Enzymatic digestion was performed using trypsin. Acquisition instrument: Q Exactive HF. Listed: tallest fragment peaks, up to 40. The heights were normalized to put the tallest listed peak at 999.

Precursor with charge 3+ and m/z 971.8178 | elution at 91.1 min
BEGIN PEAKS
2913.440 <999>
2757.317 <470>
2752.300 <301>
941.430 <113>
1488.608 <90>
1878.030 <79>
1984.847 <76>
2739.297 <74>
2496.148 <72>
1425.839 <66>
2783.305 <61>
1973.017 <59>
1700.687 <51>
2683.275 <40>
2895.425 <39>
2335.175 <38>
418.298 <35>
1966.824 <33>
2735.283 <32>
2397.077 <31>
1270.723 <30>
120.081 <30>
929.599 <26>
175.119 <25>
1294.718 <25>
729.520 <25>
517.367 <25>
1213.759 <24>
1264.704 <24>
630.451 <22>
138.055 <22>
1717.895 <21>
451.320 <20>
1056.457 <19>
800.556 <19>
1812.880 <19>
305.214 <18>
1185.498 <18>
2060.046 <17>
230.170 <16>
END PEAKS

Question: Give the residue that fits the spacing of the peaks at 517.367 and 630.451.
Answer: A difference of 113.084 is observed; it matches leucine or isoleucine (L/I), residue mass 113.084.

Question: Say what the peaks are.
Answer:
mz,ion
2913.440,p
941.430,y7
1488.608,y12
1984.847,y16
2496.148,y21
1425.839,b10
1973.017,b15
1700.687,y14
2335.175,b18
418.298,b1
1966.824,y16-H2O
2397.077,y20
120.081,imm F
929.599,b6
175.119,y1
729.520,b4
517.367,b2
1213.759,b8
630.451,b3
1056.457,y8
800.556,b5
305.214,intact tag
1185.498,y9
2060.046,b16

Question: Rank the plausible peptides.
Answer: [TMTpro]-IVLVAEQRPDSSEEDSFQWMSR [99%]

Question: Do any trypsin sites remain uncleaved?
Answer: Missed sites: 0.

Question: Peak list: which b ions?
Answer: b1, b2, b3, b4, b5, b6, b8, b10, b15, b16 and b18.